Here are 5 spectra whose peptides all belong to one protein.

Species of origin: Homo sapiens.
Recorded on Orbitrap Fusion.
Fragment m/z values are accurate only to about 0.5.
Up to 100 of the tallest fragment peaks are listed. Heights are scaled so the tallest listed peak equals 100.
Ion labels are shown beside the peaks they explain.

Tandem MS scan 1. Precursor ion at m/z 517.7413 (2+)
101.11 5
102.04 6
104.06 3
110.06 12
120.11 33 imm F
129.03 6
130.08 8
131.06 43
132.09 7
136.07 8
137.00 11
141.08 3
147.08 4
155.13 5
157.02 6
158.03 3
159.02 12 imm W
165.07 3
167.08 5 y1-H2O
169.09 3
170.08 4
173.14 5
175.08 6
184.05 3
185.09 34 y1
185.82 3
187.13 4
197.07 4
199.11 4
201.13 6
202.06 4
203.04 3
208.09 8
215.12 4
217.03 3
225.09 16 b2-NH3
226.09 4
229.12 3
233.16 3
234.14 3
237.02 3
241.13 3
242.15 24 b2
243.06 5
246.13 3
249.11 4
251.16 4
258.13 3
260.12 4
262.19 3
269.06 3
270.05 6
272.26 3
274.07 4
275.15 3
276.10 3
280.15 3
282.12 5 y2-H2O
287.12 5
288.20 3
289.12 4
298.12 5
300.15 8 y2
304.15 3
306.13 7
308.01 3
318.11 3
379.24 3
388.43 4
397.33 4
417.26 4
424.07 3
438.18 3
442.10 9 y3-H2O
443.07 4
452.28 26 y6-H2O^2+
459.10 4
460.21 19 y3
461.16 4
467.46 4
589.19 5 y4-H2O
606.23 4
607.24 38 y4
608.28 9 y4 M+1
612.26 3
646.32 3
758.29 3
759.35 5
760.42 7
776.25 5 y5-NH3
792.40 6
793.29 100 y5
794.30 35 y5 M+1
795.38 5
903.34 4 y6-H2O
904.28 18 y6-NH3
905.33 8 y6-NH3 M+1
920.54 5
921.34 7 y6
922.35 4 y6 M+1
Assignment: LQWFC[Carbamidomethyl]DR[Label:13C(6)15N(4)]
Confidence: confident

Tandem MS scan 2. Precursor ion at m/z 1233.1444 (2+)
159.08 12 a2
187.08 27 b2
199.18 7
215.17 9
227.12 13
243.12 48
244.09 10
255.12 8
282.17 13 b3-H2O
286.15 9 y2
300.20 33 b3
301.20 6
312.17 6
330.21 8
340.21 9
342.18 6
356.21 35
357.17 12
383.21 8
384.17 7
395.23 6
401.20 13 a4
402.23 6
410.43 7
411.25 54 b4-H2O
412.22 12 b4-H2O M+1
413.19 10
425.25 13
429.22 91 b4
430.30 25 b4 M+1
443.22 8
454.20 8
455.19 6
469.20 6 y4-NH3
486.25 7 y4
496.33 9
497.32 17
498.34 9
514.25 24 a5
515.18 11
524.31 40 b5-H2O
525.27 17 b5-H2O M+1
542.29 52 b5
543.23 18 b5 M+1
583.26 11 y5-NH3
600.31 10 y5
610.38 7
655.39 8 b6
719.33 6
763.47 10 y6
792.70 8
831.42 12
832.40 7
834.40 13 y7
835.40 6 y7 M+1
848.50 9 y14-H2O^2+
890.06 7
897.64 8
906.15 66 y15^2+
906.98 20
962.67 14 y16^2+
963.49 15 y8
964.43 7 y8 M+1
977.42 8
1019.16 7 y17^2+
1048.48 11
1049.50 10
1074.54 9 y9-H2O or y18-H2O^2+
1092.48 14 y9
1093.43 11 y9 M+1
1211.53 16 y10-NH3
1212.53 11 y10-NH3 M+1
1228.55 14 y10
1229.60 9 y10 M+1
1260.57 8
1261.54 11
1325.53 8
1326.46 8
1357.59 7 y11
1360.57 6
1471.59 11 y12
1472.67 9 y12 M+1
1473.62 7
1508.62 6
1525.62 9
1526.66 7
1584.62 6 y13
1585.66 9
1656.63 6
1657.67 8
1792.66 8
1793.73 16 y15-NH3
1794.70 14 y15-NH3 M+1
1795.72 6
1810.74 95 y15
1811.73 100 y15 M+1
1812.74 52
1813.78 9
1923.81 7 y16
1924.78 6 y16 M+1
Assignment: SVLELIPELNEK[Label:13C(6)15N(2)]EEAYNSLMK[Label:13C(6)15N(2)]
Confidence: confident

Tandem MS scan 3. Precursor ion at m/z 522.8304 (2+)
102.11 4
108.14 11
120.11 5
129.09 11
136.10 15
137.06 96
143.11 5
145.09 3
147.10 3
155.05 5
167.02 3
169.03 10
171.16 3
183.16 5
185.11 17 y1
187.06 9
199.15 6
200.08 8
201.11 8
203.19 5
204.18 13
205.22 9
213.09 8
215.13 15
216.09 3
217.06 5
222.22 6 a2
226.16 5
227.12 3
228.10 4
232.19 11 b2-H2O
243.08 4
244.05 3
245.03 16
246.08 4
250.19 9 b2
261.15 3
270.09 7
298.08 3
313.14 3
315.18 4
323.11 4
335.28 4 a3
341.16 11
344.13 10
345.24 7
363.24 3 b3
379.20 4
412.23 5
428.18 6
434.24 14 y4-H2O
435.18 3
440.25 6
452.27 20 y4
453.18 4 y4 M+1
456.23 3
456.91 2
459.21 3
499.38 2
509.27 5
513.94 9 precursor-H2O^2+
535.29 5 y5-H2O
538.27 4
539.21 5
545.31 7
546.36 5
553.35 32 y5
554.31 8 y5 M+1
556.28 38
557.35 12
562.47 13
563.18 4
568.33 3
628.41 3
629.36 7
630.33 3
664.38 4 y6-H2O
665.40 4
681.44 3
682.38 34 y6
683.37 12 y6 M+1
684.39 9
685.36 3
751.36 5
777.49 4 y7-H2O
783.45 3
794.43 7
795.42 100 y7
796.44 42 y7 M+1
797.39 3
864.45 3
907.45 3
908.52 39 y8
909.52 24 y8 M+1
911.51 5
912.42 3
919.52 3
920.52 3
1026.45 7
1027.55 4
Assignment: K[Label:13C(6)15N(2)]IIETPGIR[Label:13C(6)15N(4)]
Confidence: confident

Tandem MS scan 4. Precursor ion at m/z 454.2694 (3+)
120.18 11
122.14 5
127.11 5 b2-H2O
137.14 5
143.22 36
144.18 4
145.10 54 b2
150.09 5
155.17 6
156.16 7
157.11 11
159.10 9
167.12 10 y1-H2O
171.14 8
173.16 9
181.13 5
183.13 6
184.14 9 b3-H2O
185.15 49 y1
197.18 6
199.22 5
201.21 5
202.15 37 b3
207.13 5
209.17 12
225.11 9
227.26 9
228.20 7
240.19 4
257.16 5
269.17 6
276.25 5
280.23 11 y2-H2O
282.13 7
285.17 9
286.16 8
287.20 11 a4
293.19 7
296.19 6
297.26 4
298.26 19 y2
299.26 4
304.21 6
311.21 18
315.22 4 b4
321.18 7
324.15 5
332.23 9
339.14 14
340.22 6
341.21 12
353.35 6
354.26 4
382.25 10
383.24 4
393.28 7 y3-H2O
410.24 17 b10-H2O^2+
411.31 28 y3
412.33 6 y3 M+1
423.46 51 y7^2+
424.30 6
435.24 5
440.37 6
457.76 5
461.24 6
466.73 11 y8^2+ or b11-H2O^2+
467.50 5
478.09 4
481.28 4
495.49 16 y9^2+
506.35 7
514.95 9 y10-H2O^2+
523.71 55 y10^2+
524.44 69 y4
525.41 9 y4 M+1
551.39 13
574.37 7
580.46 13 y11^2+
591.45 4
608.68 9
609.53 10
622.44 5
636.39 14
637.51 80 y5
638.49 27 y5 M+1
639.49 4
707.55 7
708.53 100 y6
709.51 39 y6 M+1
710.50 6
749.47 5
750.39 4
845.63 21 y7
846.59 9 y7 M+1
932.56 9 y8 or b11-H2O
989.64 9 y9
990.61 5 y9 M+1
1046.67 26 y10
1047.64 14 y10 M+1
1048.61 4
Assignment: SGGLGGSHALLLLR[Label:13C(6)15N(4)]
Confidence: confident

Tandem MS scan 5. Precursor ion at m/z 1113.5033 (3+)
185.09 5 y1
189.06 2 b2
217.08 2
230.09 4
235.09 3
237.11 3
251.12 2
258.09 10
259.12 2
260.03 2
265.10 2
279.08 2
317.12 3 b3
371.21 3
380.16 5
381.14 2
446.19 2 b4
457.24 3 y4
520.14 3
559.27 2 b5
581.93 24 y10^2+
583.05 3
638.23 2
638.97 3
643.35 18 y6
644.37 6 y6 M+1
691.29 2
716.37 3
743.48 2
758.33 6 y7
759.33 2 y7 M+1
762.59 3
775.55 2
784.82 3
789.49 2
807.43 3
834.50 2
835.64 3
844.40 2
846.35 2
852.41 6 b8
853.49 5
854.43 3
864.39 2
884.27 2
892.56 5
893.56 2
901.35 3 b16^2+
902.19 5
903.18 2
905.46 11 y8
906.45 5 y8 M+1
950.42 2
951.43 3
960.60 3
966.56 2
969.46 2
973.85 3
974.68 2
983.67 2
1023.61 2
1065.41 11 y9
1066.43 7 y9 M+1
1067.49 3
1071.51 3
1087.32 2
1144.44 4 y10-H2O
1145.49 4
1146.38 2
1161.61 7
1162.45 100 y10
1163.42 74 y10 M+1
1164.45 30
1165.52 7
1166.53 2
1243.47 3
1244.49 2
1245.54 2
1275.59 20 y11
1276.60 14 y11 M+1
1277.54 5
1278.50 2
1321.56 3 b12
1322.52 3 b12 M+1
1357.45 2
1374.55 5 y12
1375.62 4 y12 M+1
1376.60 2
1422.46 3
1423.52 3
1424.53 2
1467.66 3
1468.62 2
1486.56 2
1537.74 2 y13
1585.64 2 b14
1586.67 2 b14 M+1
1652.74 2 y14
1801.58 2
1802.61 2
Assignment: GMQELGVHPDQETYTDYVIPC[Carbamidomethyl]FDSVNSAR[Label:13C(6)15N(4)]
Confidence: confident

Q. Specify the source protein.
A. Leucine-rich PPR motif-containing protein, mitochondrial (LRPPRC, P42704).

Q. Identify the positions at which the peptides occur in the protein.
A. SGGLGGSHALLLLR (115-128), GMQELGVHPDQETYTDYVIPCFDSVNSAR (464-492), KIIETPGIR (909-917), LQWFCDR (923-929), SVLELIPELNEKEEAYNSLMK (1306-1326).

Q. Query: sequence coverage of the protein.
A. That is 80 of 1394 residues, so 6%.